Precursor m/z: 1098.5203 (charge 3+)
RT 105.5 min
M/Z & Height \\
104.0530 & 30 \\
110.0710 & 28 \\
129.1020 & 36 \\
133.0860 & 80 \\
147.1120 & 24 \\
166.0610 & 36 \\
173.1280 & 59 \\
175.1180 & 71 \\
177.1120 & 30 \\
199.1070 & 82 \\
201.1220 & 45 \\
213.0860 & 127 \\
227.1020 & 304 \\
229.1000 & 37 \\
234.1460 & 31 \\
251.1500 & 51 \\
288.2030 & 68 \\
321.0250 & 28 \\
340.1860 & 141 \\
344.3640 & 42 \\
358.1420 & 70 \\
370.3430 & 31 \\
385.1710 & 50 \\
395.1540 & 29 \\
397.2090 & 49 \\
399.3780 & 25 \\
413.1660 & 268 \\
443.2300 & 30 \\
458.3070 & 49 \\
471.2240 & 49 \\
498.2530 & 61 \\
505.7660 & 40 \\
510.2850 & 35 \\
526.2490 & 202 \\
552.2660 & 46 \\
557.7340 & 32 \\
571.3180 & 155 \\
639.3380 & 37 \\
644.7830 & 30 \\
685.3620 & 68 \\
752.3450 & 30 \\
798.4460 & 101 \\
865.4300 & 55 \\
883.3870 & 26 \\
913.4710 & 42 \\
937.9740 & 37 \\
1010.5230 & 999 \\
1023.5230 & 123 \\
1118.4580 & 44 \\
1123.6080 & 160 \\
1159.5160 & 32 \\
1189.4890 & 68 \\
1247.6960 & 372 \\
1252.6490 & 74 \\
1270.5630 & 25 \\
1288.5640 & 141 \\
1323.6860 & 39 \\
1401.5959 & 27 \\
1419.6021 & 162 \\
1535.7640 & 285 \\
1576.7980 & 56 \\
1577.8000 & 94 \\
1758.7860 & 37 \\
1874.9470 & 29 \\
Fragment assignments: [(175.1180, "y(1)"), (288.2030, "y(2)"), (571.3180, "y(5)"), (685.3620, "y(6)"), (798.4460, "y(7)"), (913.4710, "y(8)"), (1010.5230, "y(9)"), (505.7660, "y(9) 2+"), (1123.6080, "y(10)"), (1252.6490, "y(11)"), (1323.6860, "y(12)"), (1535.7640, "y(14)"), (1874.9470, "y(17)"), (937.9740, "y(17) 2+"), (251.1500, "b(2)"), (1118.4580, "b(8)"), (1189.4890, "b(9)"), (1288.5640, "b(10)"), (644.7830, "b(10) 2+"), (1419.6021, "b(11)"), (1758.7860, "b(14)"), (1270.5630, "b(10)-H2O"), (1401.5959, "b(11)-H2O"), (173.1280, "internal-TV-CO"), (199.1070, "internal-PE-CO"), (201.1220, "internal-TV"), (213.0860, "internal-PD"), (227.1020, "internal-PE"), (229.1000, "internal-MP"), (340.1860, "internal-PEL"), (358.1420, "internal-MPE"), (397.2090, "internal-LPDA"), (413.1660, "internal-PDAE"), (471.2240, "internal-MPEL"), (526.2490, "internal-PDAEL"), (552.2660, "internal-PELPD"), (104.0530, "imm(M)"), (110.0710, "imm(H)")]
ID: IHTSAC[+305.0682]TVAVMPELPDAELPDINPADLR
Confidence: 80%
Precursor neutral mass: 3292.539 Da

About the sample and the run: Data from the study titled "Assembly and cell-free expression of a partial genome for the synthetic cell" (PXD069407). PURE reactions (37 °C, 16 h) digested overnight with trypsin in ammonium bicarbonate; nano-LC C18 (50 cm, 105 min gradient) on Q Exactive Plus, data-dependent top-10 HCD. Recorded for this sample: material: cell-free expression reaction (PURE system); time: 16 h at 37 °C; extract: tryptic digest. Protease: trypsin.